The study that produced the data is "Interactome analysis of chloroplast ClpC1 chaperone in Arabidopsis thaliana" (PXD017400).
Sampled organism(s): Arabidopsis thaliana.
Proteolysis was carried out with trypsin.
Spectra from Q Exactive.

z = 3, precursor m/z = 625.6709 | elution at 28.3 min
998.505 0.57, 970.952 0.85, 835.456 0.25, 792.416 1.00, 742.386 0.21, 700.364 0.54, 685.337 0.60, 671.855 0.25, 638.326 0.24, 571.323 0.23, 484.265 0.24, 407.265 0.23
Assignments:
mz,ion
407.265,y3
835.456,y7
998.505,y8
700.364,y11^2
792.416,y13^2
685.337,b11^2
Peptide call: YKALSEK[Carbamidomethyl]YDDVVFLK
Match confidence: very low
Other possibilities: YKALSE[Carbamidomethyl]KYDDVVFLK (very low)
Localization is not certain.
Precursor neutral mass: 1873.991 Da